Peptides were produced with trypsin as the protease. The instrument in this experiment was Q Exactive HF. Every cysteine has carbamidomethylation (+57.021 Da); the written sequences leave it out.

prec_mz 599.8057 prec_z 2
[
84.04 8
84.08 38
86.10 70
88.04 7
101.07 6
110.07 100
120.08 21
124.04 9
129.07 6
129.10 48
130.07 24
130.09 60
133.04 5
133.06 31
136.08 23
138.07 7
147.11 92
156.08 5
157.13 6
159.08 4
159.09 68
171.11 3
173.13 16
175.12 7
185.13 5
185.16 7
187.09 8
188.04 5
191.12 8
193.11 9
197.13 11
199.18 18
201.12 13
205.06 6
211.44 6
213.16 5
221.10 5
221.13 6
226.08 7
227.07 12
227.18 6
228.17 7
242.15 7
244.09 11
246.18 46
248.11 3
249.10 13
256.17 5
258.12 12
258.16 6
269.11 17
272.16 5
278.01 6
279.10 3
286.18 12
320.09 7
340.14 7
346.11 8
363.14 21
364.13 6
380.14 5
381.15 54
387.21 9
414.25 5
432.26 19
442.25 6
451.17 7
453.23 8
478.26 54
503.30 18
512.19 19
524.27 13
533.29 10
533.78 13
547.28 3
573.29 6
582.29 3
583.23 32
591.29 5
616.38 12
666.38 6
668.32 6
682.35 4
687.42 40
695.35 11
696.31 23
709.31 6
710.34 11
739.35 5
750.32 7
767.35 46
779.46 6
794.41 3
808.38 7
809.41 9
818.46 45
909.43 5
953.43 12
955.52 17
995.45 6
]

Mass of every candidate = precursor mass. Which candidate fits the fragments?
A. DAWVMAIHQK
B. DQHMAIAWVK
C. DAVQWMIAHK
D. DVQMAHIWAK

(B)
How many b and y ions does each candidate match? 1 for A, 16 for B, 1 for C and 1 for D.

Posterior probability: 99%
Labelled peaks: 84.04 is Imm-Q-NH3; 84.08 is Imm-K-NH3; 86.10 is Imm-L/I; 88.04 is a1; 101.07 is Imm-Q; 110.07 is Imm-H; 129.10 is y1-H2O; 130.09 is y1-NH3; 147.11 is y1; 157.13 is internal-AI-CO; 159.09 is Imm-W; 185.13 is internal-AI; 226.08 is b2-H2O; 227.07 is b2-NH3; 228.17 is y2-H2O; 244.09 is b2; 246.18 is y2; 256.17 is internal-AIA; 258.12 is internal-AW; 269.11 is internal-HM; 340.14 is b6-NH3^2; 363.14 is b3-H2O; 364.13 is b3-NH3; 381.15 is b3; 387.21 is internal-MAIA; 414.25 is y3-H2O; 432.26 is y3; 442.25 is internal-AIAW; 453.23 is internal-HMAI; 478.26 is y8^2; 503.30 is y4; 512.19 is b4; 533.78 is y9-NH3^2; 583.23 is b5; 591.29 is parent-NH3^2; 616.38 is y5; 668.32 is a6; 687.42 is y6; 696.31 is b6; 739.35 is a7; 750.32 is b7-NH3; 767.35 is b7; 818.46 is y7; 953.43 is b8; 955.52 is y8